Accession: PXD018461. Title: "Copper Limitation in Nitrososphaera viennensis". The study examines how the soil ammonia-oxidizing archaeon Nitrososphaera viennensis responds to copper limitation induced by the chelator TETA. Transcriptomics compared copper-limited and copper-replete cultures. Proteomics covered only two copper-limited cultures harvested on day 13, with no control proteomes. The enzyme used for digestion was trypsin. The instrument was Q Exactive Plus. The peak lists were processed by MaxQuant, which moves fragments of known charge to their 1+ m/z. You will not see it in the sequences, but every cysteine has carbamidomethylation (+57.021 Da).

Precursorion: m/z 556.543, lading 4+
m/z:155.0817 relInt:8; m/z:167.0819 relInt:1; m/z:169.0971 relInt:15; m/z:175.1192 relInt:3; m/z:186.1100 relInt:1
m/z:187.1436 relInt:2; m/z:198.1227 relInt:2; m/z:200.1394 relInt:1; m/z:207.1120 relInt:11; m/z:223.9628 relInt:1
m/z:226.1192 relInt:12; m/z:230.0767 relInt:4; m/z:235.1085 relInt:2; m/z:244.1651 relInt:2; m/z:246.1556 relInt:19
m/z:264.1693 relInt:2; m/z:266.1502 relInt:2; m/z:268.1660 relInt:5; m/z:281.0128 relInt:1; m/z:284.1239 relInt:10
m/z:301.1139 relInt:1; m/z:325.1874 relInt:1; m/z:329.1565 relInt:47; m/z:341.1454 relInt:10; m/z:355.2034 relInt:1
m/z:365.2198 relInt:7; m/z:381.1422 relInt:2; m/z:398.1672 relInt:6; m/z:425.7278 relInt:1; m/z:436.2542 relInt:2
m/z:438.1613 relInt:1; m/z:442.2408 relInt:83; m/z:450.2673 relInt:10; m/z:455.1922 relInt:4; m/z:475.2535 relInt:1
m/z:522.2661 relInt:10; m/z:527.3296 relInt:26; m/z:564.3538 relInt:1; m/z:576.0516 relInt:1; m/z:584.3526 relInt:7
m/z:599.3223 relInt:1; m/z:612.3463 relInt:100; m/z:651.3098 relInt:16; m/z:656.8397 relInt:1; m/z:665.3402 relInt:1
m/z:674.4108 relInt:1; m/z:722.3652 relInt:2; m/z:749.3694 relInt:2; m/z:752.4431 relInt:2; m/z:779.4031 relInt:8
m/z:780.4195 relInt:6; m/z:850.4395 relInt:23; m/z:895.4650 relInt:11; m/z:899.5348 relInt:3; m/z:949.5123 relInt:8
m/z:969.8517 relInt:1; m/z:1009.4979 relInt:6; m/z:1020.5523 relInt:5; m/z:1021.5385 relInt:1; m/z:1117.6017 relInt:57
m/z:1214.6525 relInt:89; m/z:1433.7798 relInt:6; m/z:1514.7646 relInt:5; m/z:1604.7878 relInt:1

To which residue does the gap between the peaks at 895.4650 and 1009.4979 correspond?
Gap 114.0329: asparagine (N), residue mass 114.0429.

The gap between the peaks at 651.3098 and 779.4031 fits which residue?
The distance between the peaks is 128.0933, which fits the residue mass of lysine (K), 128.0950.

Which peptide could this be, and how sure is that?
RGDIIGPADNPPAVAKEFEAR
Posterior probability: 0.99
Next best: none found

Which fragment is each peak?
[(155.0817, "GP internal"), (169.0971, "PA internal"), (175.1192, "y1"), (200.1394, "AK internal"), (226.1192, "GPA internal"), (230.0767, "DN internal"), (246.1556, "y2"), (266.1502, "PPA internal"), (268.1660, "IGP internal"), (284.1239, "PAD internal"), (301.1139, "ADN internal"), (329.1565, "b3"), (341.1454, "GPAD internal"), (355.2034, "b7²⁺"), (365.2198, "PPAV internal"), (398.1672, "PADN internal"), (425.7278, "y7²⁺"), (436.2542, "PPAVA internal"), (442.2408, "b4"), (475.2535, "y8²⁺"), (522.2661, "y4"), (564.3538, "PPAVAK internal"), (584.3526, "a6"), (599.3223, "y11-NH3²⁺"), (612.3463, "b6"), (651.3098, "y5"), (722.3652, "y13²⁺"), (749.3694, "y14-NH3²⁺"), (779.4031, "y6"), (850.4395, "y7"), (895.4650, "b9"), (949.5123, "y8"), (1009.4979, "b10"), (1020.5523, "y9"), (1117.6017, "y10"), (1214.6525, "y11"), (1514.7646, "y14")]

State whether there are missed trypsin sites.
Uncut after R1 and K16; total 2.

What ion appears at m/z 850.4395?
The signal at m/z 850.4395 is annotated y7: the last 7 residues (AKEFEAR), charge 1+.

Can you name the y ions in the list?
y1, y2, y4, y5, y6, y7, y8, y9, y10, y11, y13 and y14.